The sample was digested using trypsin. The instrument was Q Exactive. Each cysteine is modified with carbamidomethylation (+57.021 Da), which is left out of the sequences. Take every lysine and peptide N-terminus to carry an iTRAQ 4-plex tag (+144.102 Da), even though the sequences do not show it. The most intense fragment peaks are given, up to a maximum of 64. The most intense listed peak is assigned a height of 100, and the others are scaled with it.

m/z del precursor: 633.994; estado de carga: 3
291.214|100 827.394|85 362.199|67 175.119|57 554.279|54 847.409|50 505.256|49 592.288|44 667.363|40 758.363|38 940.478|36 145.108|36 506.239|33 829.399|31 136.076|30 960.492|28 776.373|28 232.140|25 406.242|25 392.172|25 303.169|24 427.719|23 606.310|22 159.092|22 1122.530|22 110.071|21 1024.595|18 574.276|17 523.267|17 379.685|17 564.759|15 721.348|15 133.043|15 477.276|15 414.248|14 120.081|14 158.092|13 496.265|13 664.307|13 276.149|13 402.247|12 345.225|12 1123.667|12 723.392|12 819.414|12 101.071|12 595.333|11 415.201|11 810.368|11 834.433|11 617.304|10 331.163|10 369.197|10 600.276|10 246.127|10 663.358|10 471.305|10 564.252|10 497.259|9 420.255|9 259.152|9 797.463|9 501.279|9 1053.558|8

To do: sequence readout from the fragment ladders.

The precursor at m/z 633.994, charge 3+, has a neutral mass of 1898.960 Da.

The y ions, taken from the C-terminus, build up from water plus a proton (19.018):
y1 175.119: +156.101 = R
y3 369.197: +194.078 = perhaps G + H (order unknown)
y4 497.259: +128.062 = Q
y5 554.279: +57.020 = G
y6 667.363: +113.084 = L/I
y7 827.394: +160.031 = C(+57.02)
y8 940.478: +113.084 = L/I
y9 1053.558: +113.080 = L/I
Intact peptide (MH+) less the final y ion: 846.41 = a stretch of undetermined residues

b series read N-terminus first; origin at a proton (1.007):
b1 232.140: +231.133 = S with the terminal +144.10
b2 345.225: +113.085 = L/I
b3 505.256: +160.031 = C(+57.02)
b4 592.288: +87.032 = S
b6 776.373: +184.085 = perhaps P + S (order unknown)
b7 847.409: +71.036 = A
b8 960.492: +113.083 = L/I

Partial sequence: SLCS{184.085}ALLCLGQ{194.078}R. L is written for L/I.

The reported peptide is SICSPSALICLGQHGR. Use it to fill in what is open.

PS weighs 184.085, for the gap of 184.085.
HG weighs 194.080, for the gap of 194.078.
The whole peptide comes to 1898.958 Da, against 1898.960 measured.

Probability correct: 0.99
Peak annotations: y1 +R at 175.119 | y3 +HG at 369.197 | y4 +Q at 497.259 | y5 +G at 554.279 | y6 +L at 667.363 | y7 +C at 827.394 | y8 +I at 940.478 | y9 +L at 1053.558 | b1 +S at 232.140 | b2 +I at 345.225 | b3 +C at 505.256 | b4 +S at 592.288 | b6 +PS at 776.373 | b7 +A at 847.409 | b8 +L at 960.492 | y1-NH3 at 158.092 | y7-NH3 at 810.368 | b4-H2O at 574.276 | b6-H2O at 758.363 | b7-H2O at 829.399 | a7 at 819.414 | imm(Q) at 101.071 | imm(H) at 110.071 | imm(C(cam)) at 133.043 | whole tag at 145.108